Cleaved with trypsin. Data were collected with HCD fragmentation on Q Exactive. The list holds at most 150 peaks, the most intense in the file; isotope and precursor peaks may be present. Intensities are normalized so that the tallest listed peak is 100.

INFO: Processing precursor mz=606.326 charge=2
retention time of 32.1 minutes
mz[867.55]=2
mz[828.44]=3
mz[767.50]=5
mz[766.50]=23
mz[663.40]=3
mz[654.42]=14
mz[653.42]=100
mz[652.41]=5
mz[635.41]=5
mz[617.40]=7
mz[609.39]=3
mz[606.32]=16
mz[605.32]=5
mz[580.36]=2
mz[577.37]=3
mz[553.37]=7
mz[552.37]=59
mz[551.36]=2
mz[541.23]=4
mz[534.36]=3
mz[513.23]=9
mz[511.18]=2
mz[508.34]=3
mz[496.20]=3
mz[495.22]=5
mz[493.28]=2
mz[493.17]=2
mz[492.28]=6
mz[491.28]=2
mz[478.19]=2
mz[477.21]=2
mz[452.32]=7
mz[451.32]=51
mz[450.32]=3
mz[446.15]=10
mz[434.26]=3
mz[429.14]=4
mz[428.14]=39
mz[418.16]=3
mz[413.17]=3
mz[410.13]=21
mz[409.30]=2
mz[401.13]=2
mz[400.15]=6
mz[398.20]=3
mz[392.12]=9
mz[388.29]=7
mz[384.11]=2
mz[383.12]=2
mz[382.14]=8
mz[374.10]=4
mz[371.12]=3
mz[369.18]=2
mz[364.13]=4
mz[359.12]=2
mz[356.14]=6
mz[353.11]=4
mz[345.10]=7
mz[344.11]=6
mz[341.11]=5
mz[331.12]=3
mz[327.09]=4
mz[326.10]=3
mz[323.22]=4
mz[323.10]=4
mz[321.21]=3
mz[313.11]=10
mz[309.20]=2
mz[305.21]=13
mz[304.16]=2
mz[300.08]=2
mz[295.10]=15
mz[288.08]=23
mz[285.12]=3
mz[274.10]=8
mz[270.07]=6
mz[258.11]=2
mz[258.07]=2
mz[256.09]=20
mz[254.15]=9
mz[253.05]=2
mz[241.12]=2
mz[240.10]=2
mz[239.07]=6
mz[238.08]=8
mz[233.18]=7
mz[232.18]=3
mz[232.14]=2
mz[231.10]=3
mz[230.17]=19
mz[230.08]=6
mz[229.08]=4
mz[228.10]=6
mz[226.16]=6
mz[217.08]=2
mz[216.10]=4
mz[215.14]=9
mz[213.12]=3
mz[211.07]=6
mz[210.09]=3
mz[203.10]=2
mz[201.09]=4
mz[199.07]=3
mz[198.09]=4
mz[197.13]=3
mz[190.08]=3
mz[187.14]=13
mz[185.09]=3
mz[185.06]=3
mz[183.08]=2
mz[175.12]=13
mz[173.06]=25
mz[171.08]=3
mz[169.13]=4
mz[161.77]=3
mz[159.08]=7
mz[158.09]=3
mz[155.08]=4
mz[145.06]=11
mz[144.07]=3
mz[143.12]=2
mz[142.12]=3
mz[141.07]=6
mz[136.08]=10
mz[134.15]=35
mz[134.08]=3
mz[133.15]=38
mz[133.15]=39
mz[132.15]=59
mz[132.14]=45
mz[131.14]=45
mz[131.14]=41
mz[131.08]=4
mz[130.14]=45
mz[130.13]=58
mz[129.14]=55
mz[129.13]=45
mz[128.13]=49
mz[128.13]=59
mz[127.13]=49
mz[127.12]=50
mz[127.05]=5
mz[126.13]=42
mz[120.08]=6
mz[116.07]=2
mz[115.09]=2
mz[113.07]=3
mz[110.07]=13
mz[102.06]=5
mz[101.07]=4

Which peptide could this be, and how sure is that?
DGDGTITTK[TMTpro], probability 99%

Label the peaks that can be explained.
451.32 [y1], 552.37 [y2], 653.42 [y3], 766.50 [y4], 867.55 [y5], 173.06 [b2], 288.08 [b3], 345.10 [b4], 446.15 [b5], 534.36 [y2-H2O], 635.41 [y3-H2O], 270.07 [b3-H2O], 327.09 [b4-H2O], 428.14 [b5-H2O], 541.23 [b6-H2O], 145.06 [a2], 418.16 [a5], 606.32 [parent++], 131.08 [int(GT-CO)], 141.07 [int(GT-H2O)], 159.08 [int(GT)], 185.09 [int(TT-H2O)], 187.14 [int(TI-CO)], 197.13 [int(TI-H2O)], 203.10 [int(TT)], 215.14 [int(TI)], 230.08 [int(GDG)], 256.09 [int(DGT-H2O)], 274.10 [int(DGT)], 331.12 [int(GDGT)], 305.21 [tag ion], 126.13 [reporter], 127.12 [reporter], 127.13 [reporter], 128.13 [reporter], 128.13 [reporter], 129.13 [reporter], 129.14 [reporter], 130.13 [reporter], 130.14 [reporter], 131.14 [reporter], 131.14 [reporter], 132.14 [reporter], 132.15 [reporter], 133.15 [reporter], 133.15 [reporter], 134.15 [reporter], 429.14 [b5-H2O isotope], 452.32 [y1 isotope], 553.37 [y2 isotope], 654.42 [y3 isotope], 767.50 [y4 isotope]

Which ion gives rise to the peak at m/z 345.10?
The signal at m/z 345.10 is annotated b4: the first 4 residues (DGDG), charge 1+.